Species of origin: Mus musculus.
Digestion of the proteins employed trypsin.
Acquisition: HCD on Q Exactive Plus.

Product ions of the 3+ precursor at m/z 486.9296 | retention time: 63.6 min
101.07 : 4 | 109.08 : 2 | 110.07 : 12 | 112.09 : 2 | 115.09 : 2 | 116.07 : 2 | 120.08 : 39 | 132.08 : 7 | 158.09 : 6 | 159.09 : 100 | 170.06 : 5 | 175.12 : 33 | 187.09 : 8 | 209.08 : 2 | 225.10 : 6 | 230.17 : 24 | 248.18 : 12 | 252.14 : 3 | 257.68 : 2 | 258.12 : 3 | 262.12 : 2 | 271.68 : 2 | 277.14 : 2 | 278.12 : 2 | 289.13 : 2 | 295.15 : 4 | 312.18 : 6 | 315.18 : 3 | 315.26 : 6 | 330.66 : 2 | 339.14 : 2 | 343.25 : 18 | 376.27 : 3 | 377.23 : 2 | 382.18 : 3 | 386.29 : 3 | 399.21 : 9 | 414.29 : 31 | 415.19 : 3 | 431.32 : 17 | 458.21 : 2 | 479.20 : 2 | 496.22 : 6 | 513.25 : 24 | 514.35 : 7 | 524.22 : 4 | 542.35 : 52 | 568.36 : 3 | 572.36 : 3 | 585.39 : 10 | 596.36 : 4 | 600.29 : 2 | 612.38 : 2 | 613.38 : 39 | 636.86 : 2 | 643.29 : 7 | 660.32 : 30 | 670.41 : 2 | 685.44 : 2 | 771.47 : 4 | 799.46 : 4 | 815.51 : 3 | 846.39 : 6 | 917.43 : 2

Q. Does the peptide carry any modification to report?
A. Yes. Modification list: a TMT 6/10/11-plex tag on the N-terminus.

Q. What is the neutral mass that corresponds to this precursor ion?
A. Neutral mass = 3 × (m/z − 1.00728) = 1457.767 Da.

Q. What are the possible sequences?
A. [TMT6plex]-LAQAWFNSHR
Match confidence: 99%
Competing matches: -

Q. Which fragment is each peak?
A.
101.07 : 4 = imm(Q) | 109.08 : 2 = n/a | 110.07 : 12 = imm(H) | 112.09 : 2 = imm(R-17) | 115.09 : 2 = n/a | 116.07 : 2 = n/a | 120.08 : 39 = imm(F) | 132.08 : 7 = n/a | 158.09 : 6 = y1-17 | 159.09 : 100 = imm(W) | 170.06 : 5 = n/a | 175.12 : 33 = y1 | 187.09 : 8 = n/a | 209.08 : 2 = n/a | 225.10 : 6 = internal SH | 230.17 : 24 = tag ion | 248.18 : 12 = n/a | 252.14 : 3 = n/a | 257.68 : 2 = n/a | 258.12 : 3 = internal AW | 262.12 : 2 = internal FN | 271.68 : 2 = n/a | 277.14 : 2 = n/a | 278.12 : 2 = n/a | 289.13 : 2 = n/a | 295.15 : 4 = y2-17 | 312.18 : 6 = y2 | 315.18 : 3 = n/a | 315.26 : 6 = a1 | 330.66 : 2 = y5^2 | 339.14 : 2 = internal NSH | 343.25 : 18 = b1 | 376.27 : 3 = n/a | 377.23 : 2 = n/a | 382.18 : 3 = y3-17 | 386.29 : 3 = a2 | 399.21 : 9 = y3 | 414.29 : 31 = b2 | 415.19 : 3 = y6-17^2 | 431.32 : 17 = n/a | 458.21 : 2 = n/a | 479.20 : 2 = n/a | 496.22 : 6 = y4-17 | 513.25 : 24 = y4 | 514.35 : 7 = a3 | 524.22 : 4 = n/a | 542.35 : 52 = b3 | 568.36 : 3 = n/a | 572.36 : 3 = n/a | 585.39 : 10 = a4 | 596.36 : 4 = b4-17 | 600.29 : 2 = n/a | 612.38 : 2 = n/a | 613.38 : 39 = b4 | 636.86 : 2 = n/a | 643.29 : 7 = y5-17 | 660.32 : 30 = y5 | 670.41 : 2 = n/a | 685.44 : 2 = n/a | 771.47 : 4 = a5 | 799.46 : 4 = b5 | 815.51 : 3 = n/a | 846.39 : 6 = y6 | 917.43 : 2 = y7

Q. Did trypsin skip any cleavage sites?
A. It has none.

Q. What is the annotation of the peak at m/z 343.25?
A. m/z: 343.25 | Ion: b1 | Description: the first residue (L), charge 1+